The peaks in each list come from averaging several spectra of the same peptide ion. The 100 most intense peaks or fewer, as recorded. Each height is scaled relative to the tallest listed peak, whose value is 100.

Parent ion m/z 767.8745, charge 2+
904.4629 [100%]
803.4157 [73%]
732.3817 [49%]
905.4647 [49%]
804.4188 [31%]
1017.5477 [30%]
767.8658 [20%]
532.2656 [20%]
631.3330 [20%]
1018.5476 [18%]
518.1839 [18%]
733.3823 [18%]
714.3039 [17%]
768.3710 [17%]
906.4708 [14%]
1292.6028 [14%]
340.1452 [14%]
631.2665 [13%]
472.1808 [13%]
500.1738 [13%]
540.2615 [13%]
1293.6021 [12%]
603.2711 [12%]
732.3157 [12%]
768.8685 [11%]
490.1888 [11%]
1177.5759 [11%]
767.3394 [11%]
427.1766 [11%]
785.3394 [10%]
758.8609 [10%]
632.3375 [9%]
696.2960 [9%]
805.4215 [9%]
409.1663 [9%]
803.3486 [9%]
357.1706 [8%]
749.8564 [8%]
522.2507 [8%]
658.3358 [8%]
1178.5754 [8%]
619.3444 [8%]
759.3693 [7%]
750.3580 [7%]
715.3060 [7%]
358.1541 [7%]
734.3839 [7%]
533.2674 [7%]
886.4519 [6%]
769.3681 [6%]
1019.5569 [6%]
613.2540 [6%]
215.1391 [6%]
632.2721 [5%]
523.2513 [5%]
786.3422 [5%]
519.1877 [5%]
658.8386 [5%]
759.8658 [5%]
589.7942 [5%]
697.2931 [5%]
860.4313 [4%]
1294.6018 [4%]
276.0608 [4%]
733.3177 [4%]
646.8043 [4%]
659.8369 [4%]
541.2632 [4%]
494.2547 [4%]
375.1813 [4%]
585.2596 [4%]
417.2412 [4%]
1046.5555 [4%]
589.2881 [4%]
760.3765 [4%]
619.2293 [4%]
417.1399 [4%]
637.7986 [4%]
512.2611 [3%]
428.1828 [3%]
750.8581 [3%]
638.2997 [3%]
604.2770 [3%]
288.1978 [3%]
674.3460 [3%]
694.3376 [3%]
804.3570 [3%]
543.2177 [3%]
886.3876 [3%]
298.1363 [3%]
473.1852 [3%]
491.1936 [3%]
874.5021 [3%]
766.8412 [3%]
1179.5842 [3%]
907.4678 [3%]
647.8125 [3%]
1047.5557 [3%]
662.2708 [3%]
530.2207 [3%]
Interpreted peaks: 288.1978 (y2 +IR), 417.2412 (y3 +E), 532.2656 (y4 +D), 631.3330 (y5 +V), 732.3817 (y6 +T), 803.4157 (y7 +A), 904.4629 (y8 +T), 1017.5477 (y9 +L), 1177.5759 (y10 +C(cam)), 589.2881 (y10++), 1292.6028 (y11 +D), 646.8043 (y11++), 358.1541 (b3 +EID), 518.1839 (b4 +C(cam)), 631.2665 (b5 +L), 732.3157 (b6 +T), 803.3486 (b7 +A), 886.4519 (y8-H2O), 637.7986 (y11-H2O++), 694.3376 (y12-H2O++), 340.1452 (b3-H2O), 500.1738 (b4-H2O), 613.2540 (b5-H2O), 714.3039 (b6-H2O), 785.3394 (b7-H2O), 886.3876 (b8-H2O), 215.1391 (a2), 490.1888 (a4), 603.2711 (a5), 758.8609 (precursor-H2O++), 767.8658 (precursor++), 276.0608 (internal-DC(cam)), 491.1936 (a4 isotope), 519.1877 (b4 isotope), 533.2674 (y4 isotope), 589.7942 (y10++ isotope), 604.2770 (a5 isotope), 632.2721 (b5 isotope), 632.3375 (y5 isotope), 638.2997 (y11-H2O++ isotope), 715.3060 (b6-H2O isotope), 733.3177 (b6 isotope), 733.3823 (y6 isotope), 734.3839 (y6 2nd isotope), 759.3693 (precursor-H2O++ isotope), 759.8658 (precursor-H2O++ 2nd isotope), 760.3765 (precursor-H2O++ 3rd isotope), 768.3710 (precursor++ isotope), 768.8685 (precursor++ 2nd isotope), 769.3681 (precursor++ 3rd isotope), 786.3422 (b7-H2O isotope), 804.3570 (b7 isotope), 804.4188 (y7 isotope), 805.4215 (y7 2nd isotope), 905.4647 (y8 isotope), 906.4708 (y8 2nd isotope), 907.4678 (y8 3rd isotope), 1018.5476 (y9 isotope), 1019.5569 (y9 2nd isotope), 1178.5754 (y10 isotope), 1179.5842 (y10 2nd isotope), 1293.6021 (y11 isotope), 1294.6018 (y11 2nd isotope)
Proposed peptide: EIDC(cam)LTATVDEIR (prob. 0.99)
Modified residues: carbamidomethylation on C4
Monoisotopic mass: 1533.7345 Da
Matched intensity: 80%

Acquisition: The origin of the sample is Zea mays. Fragmented by CID.